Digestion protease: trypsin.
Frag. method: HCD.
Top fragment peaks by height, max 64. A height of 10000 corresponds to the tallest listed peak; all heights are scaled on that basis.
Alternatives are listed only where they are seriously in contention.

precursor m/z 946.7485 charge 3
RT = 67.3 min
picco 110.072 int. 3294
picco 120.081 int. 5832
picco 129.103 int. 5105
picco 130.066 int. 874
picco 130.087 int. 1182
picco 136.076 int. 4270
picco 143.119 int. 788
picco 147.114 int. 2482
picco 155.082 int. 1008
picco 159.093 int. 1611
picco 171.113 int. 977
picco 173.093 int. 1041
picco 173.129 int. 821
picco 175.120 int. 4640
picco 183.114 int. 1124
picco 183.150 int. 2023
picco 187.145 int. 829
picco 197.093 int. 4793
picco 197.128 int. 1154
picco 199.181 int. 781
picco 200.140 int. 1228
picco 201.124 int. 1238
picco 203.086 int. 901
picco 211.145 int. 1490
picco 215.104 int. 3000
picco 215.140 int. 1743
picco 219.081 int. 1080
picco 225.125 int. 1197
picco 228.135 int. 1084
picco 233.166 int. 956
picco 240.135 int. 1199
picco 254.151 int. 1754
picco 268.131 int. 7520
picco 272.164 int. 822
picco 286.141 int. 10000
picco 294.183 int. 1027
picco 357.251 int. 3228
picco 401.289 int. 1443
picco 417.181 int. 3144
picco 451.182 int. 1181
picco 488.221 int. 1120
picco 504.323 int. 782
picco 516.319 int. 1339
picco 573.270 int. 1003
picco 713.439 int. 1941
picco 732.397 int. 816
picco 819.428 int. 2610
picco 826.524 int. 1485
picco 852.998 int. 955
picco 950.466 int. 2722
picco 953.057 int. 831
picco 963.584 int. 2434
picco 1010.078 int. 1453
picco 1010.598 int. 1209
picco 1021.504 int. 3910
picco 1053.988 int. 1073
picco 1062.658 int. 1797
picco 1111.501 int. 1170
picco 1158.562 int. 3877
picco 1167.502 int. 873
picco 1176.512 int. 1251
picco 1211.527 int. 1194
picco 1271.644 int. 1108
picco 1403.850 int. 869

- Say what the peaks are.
  175.120 is y1 +R, 401.289 is y3 +II, 516.319 is y4 +D, 732.397 is y6 +TD, 819.428 is y7 +S, 950.466 is y8 +M, 1021.504 is y9 +A, 1158.562 is y10 +H, 1271.644 is y11 +L, 1053.988 is y18++, 1111.501 is y19++ +D, 1211.527 is y21++ +AE, 215.104 is b2 +[+42.0106]-AT, 286.141 is b3 +A, 417.181 is b4 +M, 488.221 is b5 +A, 1167.502 is y20-NH3++, 197.093 is b2-H2O, 268.131 is b3-H2O, 155.082 is int TA-H2O, 173.093 is int TA, 203.086 is int AM, 219.081 is int MS, 110.072 is H immonium, 120.081 is F immonium

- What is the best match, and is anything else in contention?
  1. [+42.0106]-ATAMAEDSNFEDDQLHAMSTDDIIR	0.99